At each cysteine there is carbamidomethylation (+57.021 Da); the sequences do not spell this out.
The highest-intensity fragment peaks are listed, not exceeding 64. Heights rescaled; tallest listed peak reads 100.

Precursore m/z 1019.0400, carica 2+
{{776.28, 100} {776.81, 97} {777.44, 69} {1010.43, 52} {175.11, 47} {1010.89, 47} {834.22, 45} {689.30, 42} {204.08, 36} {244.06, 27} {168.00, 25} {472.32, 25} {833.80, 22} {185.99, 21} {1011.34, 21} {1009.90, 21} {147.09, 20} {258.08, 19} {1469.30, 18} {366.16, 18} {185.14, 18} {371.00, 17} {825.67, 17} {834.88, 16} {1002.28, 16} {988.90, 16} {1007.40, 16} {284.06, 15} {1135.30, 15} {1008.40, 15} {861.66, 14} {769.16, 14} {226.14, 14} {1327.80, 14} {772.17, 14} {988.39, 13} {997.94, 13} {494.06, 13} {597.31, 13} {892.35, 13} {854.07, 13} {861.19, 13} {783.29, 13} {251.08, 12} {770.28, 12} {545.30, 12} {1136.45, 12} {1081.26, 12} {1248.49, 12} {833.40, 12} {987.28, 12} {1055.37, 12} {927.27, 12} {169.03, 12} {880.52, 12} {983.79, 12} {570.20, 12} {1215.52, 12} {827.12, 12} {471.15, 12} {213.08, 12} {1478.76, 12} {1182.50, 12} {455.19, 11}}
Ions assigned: 175.11 [y1], 472.32 [y4], 1007.40 [y8], 1248.49 [y10], 776.28 [y12 2+], 834.22 [y13 2+], 927.27 [y15 2+], 185.14 [b2], 371.00 [b4], 455.19 [y4-NH3], 772.17 [b7-NH3], 1010.43 [prec-H2O 2+], 1010.89 [prec-NH3 2+]
Potential peptides: {"LAADDFRLKYENELALR": 0.99}
PTMs: none
Chemical formula: C91H145N25O28
Monoisotopic mass: 2036.0691 Da
Mass error: -1.8 ppm
Matched intensity: 31%
Backbone bonds with an ion: 7 of 16
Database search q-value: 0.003
Precursor neutral mass: 2036.065 Da
Stretches of unproven order: L1-A2, A3-D4, F6-R7, L8-K9, Y10-E13, L14-L16

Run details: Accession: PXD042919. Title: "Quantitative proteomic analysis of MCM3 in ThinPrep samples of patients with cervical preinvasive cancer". Sample: Homo sapiens. Experimental condition: material: cervical cytology cells (ThinPrep liquid-based sample); method: Orbitrap Fusion Lumos, DDA. The peptides come from proteins digested with trypsin. Fragment tolerance: 0.5 m/z.